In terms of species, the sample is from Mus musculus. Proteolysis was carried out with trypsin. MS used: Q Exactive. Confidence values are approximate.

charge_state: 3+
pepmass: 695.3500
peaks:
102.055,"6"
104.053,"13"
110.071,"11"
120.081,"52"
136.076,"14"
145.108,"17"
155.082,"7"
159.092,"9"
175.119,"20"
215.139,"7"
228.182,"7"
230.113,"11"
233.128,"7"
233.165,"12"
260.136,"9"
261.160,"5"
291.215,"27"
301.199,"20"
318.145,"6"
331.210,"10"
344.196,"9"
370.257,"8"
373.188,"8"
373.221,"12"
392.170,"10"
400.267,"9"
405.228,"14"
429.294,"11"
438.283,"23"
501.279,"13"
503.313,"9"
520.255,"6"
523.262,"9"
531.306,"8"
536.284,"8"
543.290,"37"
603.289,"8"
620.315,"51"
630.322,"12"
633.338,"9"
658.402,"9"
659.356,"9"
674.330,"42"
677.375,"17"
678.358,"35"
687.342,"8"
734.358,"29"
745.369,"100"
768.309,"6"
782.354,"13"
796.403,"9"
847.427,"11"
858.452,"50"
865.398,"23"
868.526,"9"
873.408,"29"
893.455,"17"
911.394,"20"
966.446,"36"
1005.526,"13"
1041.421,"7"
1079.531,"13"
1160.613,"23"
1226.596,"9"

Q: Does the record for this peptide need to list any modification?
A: Yes. Modification list: an iTRAQ 4-plex tag on the N-terminus.

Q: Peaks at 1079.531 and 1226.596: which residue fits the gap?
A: Observed difference: 147.065. Matching residue: phenylalanine (F). Residue mass: 147.068.

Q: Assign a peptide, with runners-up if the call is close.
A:
#1 [iTRAQ4plex]-VSPDMAIFITMNPGYAGR [0.99]

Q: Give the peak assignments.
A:
- 104.053: immonium M
- 120.081: immonium F
- 136.076: immonium Y
- 145.108: cleaved tag
- 155.082: internal PG
- 175.119: y1
- 215.139: internal IT
- 233.165: internal IF-CO
- 261.160: internal IF
- 318.145: internal PGY
- 331.210: b2
- 400.267: a3
- 523.262: y5
- 543.290: b4
- 603.289: y6-NH3
- 620.315: y6
- 674.330: b5
- 734.358: y7
- 745.369: b6
- 858.452: b7
- 865.398: y8
- 966.446: y9
- 1005.526: b8
- 1079.531: y10
- 1226.596: y11